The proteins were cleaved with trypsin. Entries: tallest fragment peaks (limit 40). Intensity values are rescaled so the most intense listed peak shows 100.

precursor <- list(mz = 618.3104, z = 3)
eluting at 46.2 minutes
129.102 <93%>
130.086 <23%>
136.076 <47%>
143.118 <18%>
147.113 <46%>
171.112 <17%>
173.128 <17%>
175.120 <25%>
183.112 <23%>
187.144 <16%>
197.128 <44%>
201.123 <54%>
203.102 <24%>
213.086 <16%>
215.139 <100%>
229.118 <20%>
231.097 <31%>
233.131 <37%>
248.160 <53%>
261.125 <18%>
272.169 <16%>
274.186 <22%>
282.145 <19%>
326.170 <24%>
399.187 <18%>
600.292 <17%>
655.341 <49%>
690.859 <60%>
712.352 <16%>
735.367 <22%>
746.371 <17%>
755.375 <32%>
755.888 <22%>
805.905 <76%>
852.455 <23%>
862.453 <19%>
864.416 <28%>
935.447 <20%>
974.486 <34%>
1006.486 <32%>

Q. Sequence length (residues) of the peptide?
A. The peptide is 16 residues long.

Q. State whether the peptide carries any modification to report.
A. Modifications to report: none.

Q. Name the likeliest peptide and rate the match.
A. EITEASQNKYNDLVTK
P(correct): 0.90

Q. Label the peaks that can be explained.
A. [(147.113, "y1"), (248.160, "y2"), (655.341, "y11^2"), (690.859, "y12^2"), (755.375, "y13^2"), (805.905, "y14^2"), (862.453, "y15^2"), (129.102, "y1-H2O"), (130.086, "y1-NH3"), (746.371, "y13-H2O^2"), (326.170, "b3-H2O"), (215.139, "a2"), (173.128, "int VT-CO"), (183.112, "int VT-H2O"), (201.123, "int VT"), (203.102, "int TE-CO"), (213.086, "int TE-H2O"), (229.118, "int DL"), (231.097, "int TE"), (136.076, "imm Y")]

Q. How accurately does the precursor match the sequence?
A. Error in ppm: -6.5 (calculated m/z 618.3144).

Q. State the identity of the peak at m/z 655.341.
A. m/z 655.341: y11^2, the last 11 residues (SQNKYNDLVTK), charge 2+.